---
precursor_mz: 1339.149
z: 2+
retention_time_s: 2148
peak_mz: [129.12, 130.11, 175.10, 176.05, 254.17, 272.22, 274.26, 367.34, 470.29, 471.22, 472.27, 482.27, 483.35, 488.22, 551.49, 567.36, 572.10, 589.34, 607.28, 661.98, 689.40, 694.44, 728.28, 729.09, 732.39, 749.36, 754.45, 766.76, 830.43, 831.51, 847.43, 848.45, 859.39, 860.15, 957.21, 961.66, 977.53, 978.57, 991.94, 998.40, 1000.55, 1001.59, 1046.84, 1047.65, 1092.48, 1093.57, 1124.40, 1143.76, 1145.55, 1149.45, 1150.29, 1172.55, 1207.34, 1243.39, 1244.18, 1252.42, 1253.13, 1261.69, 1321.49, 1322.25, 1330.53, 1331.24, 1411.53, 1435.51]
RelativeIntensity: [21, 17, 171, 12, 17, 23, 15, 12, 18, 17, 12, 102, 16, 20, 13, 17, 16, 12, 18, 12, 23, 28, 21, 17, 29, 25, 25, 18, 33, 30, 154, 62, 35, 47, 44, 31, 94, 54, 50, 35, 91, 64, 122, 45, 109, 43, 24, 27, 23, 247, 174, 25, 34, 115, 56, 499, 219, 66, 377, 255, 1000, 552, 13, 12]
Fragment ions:
175.10,y1
488.22,y4
977.53,y9
1092.48,y10
254.17,b2
482.27,b4
847.43,b7
272.22,y2-H2O
830.43,b7-NH3
129.12,a1
1252.42,b22++ or y22-H2O++
1330.53,parent-H2O++
483.35,b4 isotope
848.45,b7 isotope
978.57,y9 isotope
1093.57,y10 isotope
Call: RPIDSYDLPKREDDTSGMLPTDR (99%)
Modifications: none
Chemical formula: C112H181N33O41S
Monoisotopic mass: 2676.2813 Da
Intensity explained: 43%
Bond coverage: 7 of 22
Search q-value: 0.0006
From protein: LIM domain only 7 (Lmo7, A0AAQ4VMW3)
Species: Mus musculus
Observed mass: 2676.283 Da
Residues the ladder does not order: R1-P2, I3-D4, S5-D7, L8-D13, T15-L19, P20-D22

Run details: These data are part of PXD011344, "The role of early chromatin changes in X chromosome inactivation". This one is from Mus musculus. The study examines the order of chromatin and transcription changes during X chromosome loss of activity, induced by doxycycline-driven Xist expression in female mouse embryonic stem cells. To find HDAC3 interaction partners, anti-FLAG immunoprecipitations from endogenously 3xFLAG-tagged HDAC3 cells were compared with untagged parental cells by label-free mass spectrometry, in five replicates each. Conditions of this sample: strain: TX1072 female embryonic stem cell line or derived clone; material: embryonic stem cell nuclear extract; extract: anti-FLAG immunoprecipitation, on-bead digest. Proteolytic enzyme: trypsin. Measured on Orbitrap Fusion (HCD). Fragments were measured at unit resolution, so match them within 0.5 m/z.